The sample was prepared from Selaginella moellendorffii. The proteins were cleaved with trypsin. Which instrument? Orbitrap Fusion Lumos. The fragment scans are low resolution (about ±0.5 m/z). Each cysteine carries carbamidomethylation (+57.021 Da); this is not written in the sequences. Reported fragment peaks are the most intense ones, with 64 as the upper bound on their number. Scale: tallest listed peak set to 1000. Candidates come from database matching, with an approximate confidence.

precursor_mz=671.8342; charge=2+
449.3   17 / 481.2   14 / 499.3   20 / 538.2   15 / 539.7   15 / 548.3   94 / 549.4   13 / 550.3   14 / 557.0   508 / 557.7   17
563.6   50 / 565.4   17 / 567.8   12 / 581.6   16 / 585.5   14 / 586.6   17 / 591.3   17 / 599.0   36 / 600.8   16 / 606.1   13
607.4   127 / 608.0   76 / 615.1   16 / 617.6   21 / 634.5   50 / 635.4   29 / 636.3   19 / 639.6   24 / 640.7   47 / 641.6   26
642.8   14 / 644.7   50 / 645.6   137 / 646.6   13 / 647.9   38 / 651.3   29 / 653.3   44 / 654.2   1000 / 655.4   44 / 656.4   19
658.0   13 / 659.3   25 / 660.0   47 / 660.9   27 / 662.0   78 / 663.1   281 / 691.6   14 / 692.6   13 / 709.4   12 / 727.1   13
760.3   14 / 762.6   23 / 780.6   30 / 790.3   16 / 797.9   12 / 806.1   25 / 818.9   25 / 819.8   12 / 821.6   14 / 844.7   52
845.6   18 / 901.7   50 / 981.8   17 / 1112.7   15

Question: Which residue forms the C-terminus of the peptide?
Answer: K, that is, lysine.

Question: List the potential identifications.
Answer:
* (+42.01)-STPNGPIANSGSAK: 99%

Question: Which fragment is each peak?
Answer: 499.3 b5 | 557.0 y12++ | 563.6 y6 | 607.4 y13++ | 634.5 y7 | 663.1 parent-H2O++ | 762.6 b8-H2O | 780.6 b8 | 844.7 y9 | 845.6 y9 13C | 901.7 y10

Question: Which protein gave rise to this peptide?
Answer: inorganic diphosphatase (SELMODRAFT_147848, D8R4C4), residues 2 to 15.

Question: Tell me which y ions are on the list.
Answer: y6, y7, y9, y10, y12 and y13.